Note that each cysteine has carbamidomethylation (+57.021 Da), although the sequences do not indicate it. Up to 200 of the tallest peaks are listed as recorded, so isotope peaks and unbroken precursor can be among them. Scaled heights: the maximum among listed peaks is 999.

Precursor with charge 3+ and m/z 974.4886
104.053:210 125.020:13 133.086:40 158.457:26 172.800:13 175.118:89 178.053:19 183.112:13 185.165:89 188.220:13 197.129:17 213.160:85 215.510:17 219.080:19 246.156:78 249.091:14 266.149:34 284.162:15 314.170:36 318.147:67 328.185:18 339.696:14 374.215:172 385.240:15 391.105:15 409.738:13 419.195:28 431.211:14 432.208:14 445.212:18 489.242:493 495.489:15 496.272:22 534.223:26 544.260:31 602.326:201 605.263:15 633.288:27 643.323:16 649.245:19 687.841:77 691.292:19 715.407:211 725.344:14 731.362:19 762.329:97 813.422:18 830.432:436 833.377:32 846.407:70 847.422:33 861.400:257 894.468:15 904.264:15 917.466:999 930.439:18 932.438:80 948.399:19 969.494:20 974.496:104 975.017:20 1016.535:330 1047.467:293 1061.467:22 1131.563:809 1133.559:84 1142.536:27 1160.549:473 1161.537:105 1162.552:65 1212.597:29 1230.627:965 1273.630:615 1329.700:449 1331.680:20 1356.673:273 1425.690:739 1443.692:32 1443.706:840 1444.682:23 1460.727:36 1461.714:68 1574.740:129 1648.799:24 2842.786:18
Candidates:
  VLDDTM(ox)AVADILTSMVVDVSDLLDQAR	0.99
Mods: oxidation on M6; Chemical formula: C123H209N31O46S2; Error: +1.0 ppm; Explained intensity: 82%; Bonds covered: 23 of 26; Source protein: Adenylosuccinate synthetase (purA, P0A7D6); Protein positions: 187-213; Protein's organism: Escherichia coli; Observed mass: 2920.444 Da
Fragment ions:
y(1) 175.118
y(2) 246.156
y(3) 374.215
y(4) 489.242
y(5) 602.326
y(6) 715.407
y(7) 830.432
y(8) 917.466
y(9) 1016.535
y(10) 1131.563
y(11) 1230.627
y(12) 1329.700
y(13) 1460.727
y(15) 1648.799
b(2) 213.160
b(3) 328.185
b(5) 544.260
b(6) 691.292
b(7) 762.329
b(8) 861.400
b(9) 932.438
b(10) 1047.467
b(11) 1160.549
b(12) 1273.630
b(14) 1461.714
b(11)-H2O 1142.536
b(13)-H2O 1356.673
b(14)-H2O 1443.706
b(15)-H2O 1574.740
a(2) 185.165
internal M(ox)A 219.080
internal TM(ox) 249.091
internal VVD 314.170
internal M(ox)AV 318.147
internal TM(ox)AV 419.195
internal MVVD 445.212
imm. M 104.053

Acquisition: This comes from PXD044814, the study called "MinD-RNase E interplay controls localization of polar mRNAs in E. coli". The biological material was derived from Escherichia coli. Recorded for this sample: strain: chi1488 (minicell-producing); material: minicells (cell poles); extract: anti-GFP pull-down of MS2-GFP-bound RNA, on-bead tryptic digest. Digestion was done with trypsin. For these measurements the instrument was Q Exactive Plus. These are deconvoluted peaks, so an ion of higher charge, the precursor included, can appear at its 1+ m/z.